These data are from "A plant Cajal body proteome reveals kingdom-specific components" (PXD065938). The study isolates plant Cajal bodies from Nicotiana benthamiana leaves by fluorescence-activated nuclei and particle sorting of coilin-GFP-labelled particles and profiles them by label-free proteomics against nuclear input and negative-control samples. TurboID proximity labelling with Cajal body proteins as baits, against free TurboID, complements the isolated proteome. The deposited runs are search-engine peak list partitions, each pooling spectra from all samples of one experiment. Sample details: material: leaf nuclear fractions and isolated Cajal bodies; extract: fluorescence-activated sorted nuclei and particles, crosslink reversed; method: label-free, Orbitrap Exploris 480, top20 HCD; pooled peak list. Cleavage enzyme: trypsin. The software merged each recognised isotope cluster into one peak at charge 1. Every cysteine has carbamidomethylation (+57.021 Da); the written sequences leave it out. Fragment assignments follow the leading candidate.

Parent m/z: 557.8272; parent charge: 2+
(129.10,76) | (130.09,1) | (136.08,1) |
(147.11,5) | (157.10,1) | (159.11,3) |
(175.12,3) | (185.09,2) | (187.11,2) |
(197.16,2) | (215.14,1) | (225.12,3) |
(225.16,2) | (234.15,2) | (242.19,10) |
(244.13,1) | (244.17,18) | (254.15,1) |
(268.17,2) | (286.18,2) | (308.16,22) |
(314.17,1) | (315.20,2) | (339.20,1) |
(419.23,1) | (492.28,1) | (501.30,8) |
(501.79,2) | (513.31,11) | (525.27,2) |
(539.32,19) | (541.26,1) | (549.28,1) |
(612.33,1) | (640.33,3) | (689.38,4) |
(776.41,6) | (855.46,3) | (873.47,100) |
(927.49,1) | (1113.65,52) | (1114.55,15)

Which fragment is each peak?
147.11 -> y1, 234.15 -> y2, 501.30 -> y5, 689.38 -> y7, 776.41 -> y8, 873.47 -> y9, 242.19 -> b2, 129.10 -> y1-H2O, 130.09 -> y1-NH3, 315.20 -> y3-H2O, 855.46 -> y9-H2O, 492.28 -> y10-H2O(2+), 225.16 -> b2-NH3, 268.17 -> internal-PAV, 541.26 -> internal-PSSTPA

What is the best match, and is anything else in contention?
IKPSSTPAVSK [0.99]

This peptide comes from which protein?
Nucleolin 1 isoform X1 (LOC104227888, A0A1U7WV45, Nicotiana sylvestris), residues 296 to 306 (not unique: other genes encoding it, 1).

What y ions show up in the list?
y1, y2, y5, y7, y8 and y9.

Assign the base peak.
m/z 873.47 is labelled y9, which refers to the last 9 residues (PSSTPAVSK), charge 1+.